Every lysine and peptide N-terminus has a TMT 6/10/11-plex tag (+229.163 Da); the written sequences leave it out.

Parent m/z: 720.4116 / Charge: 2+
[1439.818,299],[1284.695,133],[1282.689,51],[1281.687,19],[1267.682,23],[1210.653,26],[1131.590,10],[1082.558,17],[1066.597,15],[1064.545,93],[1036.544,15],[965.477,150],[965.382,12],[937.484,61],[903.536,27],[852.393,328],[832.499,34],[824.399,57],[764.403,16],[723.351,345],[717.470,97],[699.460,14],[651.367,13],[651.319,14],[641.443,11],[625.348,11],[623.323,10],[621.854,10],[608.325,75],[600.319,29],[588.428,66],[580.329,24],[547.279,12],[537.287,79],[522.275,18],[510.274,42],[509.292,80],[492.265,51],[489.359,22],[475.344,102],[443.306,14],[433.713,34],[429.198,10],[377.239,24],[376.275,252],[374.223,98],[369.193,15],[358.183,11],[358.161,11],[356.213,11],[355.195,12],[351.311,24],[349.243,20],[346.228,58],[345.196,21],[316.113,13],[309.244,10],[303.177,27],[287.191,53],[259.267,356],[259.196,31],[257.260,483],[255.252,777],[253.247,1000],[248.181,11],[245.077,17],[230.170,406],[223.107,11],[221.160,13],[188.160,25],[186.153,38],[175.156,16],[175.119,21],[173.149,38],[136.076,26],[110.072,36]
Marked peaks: y1 +K 376.275 | y2 +V 475.344 | y3 +L 588.428 | y4 +E 717.470 | y5 +D 832.499 | y6 +A 903.536 | y7 +Y 1066.597 | b1 +G 287.191 | b2 +S 374.223 | b3 +Y 537.287 | b4 +A 608.325 | b5 +D 723.351 | b6 +E 852.393 | b7 +L 965.477 | b8 +V 1064.545 | y4-H2O 699.460 | b2-H2O 356.213 | a1 259.196 | a2 346.228 | a3 509.292 | a4 580.329 | a6 824.399 | a7 937.484 | a8 1036.544 | precursor 1439.818 | internal ADE 316.113 | internal DEL 358.161 | internal ADEL 429.198 | immonium Y 136.076 | cleaved tag 230.170
Sequences that fit:
1. GSYADELVK [99%]
Calculated mass: 1438.8073 Da
Intensity explained: 45%
Backbone bonds with an ion: 8 of 8
Precursor neutral mass: 1438.809 Da
Residues whose order the peaks leave open: none

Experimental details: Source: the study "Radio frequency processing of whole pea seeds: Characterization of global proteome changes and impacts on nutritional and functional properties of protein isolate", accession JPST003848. This one is from Lathyrus oleraceus subsp. oleraceus. Sample conditions: material: seed protein isolate. The digesting enzyme was trypsin. Instrument = Q Exactive.